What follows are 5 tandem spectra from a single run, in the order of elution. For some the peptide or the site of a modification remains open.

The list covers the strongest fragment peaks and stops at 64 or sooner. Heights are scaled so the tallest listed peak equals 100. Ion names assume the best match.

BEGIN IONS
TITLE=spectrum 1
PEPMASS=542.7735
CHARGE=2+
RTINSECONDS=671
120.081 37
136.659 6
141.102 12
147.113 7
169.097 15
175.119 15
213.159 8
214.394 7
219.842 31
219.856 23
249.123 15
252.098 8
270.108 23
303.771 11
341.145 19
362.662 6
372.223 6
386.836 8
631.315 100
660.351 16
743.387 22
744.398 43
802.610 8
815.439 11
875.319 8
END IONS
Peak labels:
m/z 141.10: internal PA-28
m/z 169.10: internal PA
m/z 175.12: y1
m/z 252.10: b3-18
m/z 270.11: b3
m/z 341.15: b4
m/z 631.32: y6
m/z 744.40: y7
m/z 815.44: y8
What it could be:
- DGPALSGPQSR | 90%
Monoisotopic mass: 1083.5309 Da; Error: +1.4 ppm; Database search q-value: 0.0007; Species: Homo sapiens; Order not fixed by the main ion series: D1-P3, S6-S10

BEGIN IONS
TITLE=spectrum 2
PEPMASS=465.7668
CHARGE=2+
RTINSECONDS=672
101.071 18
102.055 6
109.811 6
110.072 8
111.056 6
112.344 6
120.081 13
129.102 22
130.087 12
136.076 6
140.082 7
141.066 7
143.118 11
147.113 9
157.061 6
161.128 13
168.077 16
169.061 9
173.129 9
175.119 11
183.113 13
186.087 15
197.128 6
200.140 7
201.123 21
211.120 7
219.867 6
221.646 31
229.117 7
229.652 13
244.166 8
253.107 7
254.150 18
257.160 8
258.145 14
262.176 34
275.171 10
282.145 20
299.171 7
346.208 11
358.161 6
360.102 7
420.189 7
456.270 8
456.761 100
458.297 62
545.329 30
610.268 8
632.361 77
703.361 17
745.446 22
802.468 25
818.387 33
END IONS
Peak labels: no assignments
What it could be: not identified

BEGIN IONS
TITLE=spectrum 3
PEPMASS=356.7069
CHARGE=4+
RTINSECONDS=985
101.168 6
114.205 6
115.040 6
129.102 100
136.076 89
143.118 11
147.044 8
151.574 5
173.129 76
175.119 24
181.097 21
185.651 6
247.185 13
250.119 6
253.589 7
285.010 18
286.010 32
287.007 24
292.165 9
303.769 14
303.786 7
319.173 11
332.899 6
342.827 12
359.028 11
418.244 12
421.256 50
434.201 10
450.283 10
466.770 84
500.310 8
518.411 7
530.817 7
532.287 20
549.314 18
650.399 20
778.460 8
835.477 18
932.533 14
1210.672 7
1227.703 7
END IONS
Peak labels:
m/z 136.08: imm(Y)
m/z 173.13: a2
m/z 175.12: y1
m/z 292.17: internal YK
m/z 418.24: y7^2
m/z 450.28: y3
m/z 466.77: y8^2
m/z 530.82: y9^2
m/z 650.40: y5
m/z 778.46: y6
m/z 835.48: y7
m/z 932.53: y8
What it could be:
- SIYKPGQTVKFR | 99%
Monoisotopic mass: 1422.7983 Da; Error: +0.1 ppm; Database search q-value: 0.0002; Species: Homo sapiens; Order not fixed by the main ion series: S1-Y3, T8-V9, K10-F11

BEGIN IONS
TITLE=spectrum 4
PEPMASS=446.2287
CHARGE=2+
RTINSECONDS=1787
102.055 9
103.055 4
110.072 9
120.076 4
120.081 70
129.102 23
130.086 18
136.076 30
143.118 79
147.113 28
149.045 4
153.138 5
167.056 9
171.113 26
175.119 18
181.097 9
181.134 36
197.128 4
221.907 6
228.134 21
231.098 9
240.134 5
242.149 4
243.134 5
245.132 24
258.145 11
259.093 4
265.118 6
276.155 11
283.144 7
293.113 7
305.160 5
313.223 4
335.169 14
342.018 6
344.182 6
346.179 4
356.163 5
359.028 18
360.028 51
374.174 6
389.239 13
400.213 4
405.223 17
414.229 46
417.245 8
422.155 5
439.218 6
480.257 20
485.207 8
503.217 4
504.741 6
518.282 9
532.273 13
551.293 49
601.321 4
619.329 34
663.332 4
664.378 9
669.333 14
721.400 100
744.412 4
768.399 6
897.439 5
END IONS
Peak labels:
m/z 102.06: imm(E)
m/z 129.10: y1-18
m/z 130.09: y1-17
m/z 147.11: y1
m/z 258.15: y2-18
m/z 276.16: y2
m/z 346.18: a3
m/z 356.16: b3-18
m/z 374.17: b3
m/z 389.24: y3
m/z 485.21: b4-18
m/z 503.22: b4
m/z 518.28: y4
What it could be:
- MELEIEK | 85%
- something unlisted | 15%
Monoisotopic mass: 890.4419 Da; Error: +1.0 ppm; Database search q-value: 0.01; Species: Homo sapiens; Order not fixed by the main ion series: M1-L3

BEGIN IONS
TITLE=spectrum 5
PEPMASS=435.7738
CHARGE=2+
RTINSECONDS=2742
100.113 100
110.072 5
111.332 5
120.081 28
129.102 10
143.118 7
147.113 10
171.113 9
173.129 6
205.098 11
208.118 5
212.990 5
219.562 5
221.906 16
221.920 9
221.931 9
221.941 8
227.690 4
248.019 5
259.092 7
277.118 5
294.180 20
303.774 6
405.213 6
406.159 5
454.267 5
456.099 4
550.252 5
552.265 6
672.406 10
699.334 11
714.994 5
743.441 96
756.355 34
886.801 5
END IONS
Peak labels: no assignments
What it could be: none found

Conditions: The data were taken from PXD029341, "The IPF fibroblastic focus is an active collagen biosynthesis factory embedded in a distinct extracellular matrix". Taxon: Homo sapiens. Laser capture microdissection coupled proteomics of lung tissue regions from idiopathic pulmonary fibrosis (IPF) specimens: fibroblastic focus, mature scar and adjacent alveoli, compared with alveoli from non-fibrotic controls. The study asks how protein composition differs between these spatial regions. Conditions of this sample: material: lung tissue, laser capture microdissected; clinical group: idiopathic pulmonary fibrosis. The protease used was trypsin. Note that the data were acquired on Q Exactive HF with HCD fragmentation.